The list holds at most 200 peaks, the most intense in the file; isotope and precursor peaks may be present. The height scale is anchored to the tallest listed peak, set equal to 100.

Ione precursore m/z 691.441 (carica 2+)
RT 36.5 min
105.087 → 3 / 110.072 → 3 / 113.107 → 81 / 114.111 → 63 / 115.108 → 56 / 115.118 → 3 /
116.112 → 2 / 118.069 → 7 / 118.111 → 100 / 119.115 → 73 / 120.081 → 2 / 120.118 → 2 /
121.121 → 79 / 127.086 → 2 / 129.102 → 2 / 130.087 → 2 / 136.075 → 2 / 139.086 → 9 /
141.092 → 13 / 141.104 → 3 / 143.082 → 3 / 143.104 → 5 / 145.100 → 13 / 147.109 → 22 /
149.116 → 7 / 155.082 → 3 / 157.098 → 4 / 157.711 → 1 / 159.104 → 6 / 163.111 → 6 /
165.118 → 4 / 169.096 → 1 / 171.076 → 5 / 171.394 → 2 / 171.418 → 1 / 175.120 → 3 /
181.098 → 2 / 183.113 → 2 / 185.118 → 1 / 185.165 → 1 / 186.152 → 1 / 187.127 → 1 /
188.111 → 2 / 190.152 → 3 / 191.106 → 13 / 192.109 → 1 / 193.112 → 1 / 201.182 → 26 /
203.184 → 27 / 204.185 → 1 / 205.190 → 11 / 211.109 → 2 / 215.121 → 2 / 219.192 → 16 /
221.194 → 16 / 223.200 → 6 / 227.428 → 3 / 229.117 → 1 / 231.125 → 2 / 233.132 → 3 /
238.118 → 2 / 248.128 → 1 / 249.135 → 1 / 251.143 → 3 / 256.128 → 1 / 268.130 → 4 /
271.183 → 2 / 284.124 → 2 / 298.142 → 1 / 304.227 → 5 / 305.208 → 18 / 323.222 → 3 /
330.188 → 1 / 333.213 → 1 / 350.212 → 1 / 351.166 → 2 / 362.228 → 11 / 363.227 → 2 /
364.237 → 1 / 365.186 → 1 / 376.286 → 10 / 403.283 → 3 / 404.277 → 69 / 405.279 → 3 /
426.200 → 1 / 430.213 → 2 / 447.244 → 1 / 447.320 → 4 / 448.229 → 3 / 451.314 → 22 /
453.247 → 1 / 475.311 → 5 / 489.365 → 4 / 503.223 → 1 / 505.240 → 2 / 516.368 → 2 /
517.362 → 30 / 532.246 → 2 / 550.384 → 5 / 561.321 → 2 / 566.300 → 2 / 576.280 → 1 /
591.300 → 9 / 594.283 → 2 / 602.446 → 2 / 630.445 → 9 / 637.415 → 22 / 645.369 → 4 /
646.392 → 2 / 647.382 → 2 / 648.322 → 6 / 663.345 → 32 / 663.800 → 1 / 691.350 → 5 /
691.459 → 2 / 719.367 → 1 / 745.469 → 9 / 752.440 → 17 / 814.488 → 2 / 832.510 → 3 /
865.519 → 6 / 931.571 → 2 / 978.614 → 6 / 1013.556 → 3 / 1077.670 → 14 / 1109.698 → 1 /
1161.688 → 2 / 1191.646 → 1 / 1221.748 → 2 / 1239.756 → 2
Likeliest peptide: (itraq8)-VLLDSVK(itraq8) 0.40; alternatively (itraq8)-LVLDSVK(itraq8) 0.35; alternatively something else 0.25
The peaks leave doubt about the order of one residue pair.
Interpreted peaks, taking the likeliest candidate:
118.111  tag reporter
113.107  tag reporter
121.121  tag reporter
119.115  tag reporter
404.277  b1+
114.111  tag reporter
115.108  tag reporter
517.362  b2+
637.415  y3+
451.314  y1+
305.208  whole tag
752.440  y4+
376.286  a1+
745.469  b4+
630.445  b3+
978.614  y6+
865.519  y5+
550.384  y2+
489.365  a2+
115.118  tag reporter
405.279  b1+ isotope
832.510  b5+
931.571  b6+
120.118  tag reporter
814.488  b5-H2O+
116.112  tag reporter
602.446  a3+

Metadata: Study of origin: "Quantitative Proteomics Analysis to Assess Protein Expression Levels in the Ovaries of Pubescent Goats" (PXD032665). The sample analysed here came from Capra hircus. Sample conditions: strain: Anhui white goat; material: ovary; itraq mix: prepubertal and pubertal ovaries. Proteins were digested with trypsin. Acquired on Q Exactive HF.